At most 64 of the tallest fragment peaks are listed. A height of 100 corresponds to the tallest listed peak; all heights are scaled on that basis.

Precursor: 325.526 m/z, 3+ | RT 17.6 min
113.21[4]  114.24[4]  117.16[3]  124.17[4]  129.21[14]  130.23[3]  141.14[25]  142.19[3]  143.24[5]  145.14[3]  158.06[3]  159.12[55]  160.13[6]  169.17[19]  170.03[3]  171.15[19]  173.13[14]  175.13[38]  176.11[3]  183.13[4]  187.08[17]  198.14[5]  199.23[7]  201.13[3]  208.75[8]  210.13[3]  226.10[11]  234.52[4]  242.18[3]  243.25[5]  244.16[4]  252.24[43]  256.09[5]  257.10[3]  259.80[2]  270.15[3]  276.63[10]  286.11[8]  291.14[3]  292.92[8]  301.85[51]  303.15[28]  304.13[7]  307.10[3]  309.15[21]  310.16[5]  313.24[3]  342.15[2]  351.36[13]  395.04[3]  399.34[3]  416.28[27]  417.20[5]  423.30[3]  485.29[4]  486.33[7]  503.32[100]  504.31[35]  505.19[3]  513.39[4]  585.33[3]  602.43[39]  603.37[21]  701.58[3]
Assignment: EGSVVSLKR, confident, 99%
PTMs: none
Chemical formula: C41H75N13O14
Theoretical neutral mass: 973.5556 Da
Explained intensity: 62%
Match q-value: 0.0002
Ion assignments: 158.06 [y1-NH3], 159.12 [a2], 175.13 [y1], 187.08 [b2], 252.24 [y4^2], 256.09 [b3-H2O], 301.85 [y5^2], 303.15 [y2], 351.36 [y6^2], 416.28 [y3], 417.20 [y3 13C], 423.30 [y8^2], 503.32 [y4], 504.31 [y4 13C], 602.43 [y5], 603.37 [y5 13C]

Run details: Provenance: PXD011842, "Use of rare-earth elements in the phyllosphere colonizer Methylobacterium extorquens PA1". This sample is of Methylorubrum extorquens PA1 origin. The sample: strain: PA1; material: bacterial cells. enzyme=trypsin. The instrument in this experiment was Orbitrap Fusion; ions were fragmented by HCD. MS2 resolution: low (0.5 m/z tolerance).